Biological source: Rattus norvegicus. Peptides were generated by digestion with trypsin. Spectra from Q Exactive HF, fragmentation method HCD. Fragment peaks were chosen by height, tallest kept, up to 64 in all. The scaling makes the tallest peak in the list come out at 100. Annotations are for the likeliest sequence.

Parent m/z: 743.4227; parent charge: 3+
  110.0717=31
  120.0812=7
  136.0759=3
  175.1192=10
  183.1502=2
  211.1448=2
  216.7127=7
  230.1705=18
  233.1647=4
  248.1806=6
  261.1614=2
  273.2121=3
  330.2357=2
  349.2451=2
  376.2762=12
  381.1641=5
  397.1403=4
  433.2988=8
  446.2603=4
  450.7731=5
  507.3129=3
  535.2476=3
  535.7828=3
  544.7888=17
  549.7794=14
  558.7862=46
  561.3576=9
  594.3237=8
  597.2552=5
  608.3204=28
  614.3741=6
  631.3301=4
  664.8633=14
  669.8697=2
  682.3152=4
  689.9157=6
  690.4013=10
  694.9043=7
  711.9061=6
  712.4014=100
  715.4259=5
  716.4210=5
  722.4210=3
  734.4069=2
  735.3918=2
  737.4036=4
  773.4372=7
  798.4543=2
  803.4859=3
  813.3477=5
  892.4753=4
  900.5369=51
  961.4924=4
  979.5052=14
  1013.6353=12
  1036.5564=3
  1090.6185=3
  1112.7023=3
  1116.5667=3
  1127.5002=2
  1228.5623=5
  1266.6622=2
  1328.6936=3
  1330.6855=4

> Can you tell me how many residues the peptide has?
17 residues.

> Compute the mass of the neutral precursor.
2227.246 Da, from (m/z − 1.00728) × 3.

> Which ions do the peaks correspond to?
- y1 +K(+229.16), 376.2762
- y2 +G, 433.2988
- y3 +Q, 561.3576
- y4 +E, 690.4013
- y5 +L, 803.4859
- y6 +P, 900.5369
- y6 2+, 450.7731
- y7 2+ +L, 507.3129
- b7, 892.4753
- b8 +S, 979.5052
- b9 +H, 1116.5667
- b9 2+, 558.7862
- b10 2+ +V, 608.3204
- b11 2+ +L, 664.8633
- b8-H2O, 961.4924
- b9-H2O 2+, 549.7794
- int(LP-CO), 183.1502
- int(LP), 211.1448
- int(IF-CO), 233.1647
- int(IF), 261.1614
- immonium H, 110.0717
- immonium F, 120.0812
- whole tag, 230.1705

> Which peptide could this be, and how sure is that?
1) (+229.16)-GSIFNSGSHVLPLEQGK(+229.16) (confidence 99%)

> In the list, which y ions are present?
y1, y2, y3, y4, y5, y6 and y7.

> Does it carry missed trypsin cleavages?
No, none.

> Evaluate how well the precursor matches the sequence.
Using the theoretical m/z of 743.4195, one obtains an error of +4.3 ppm.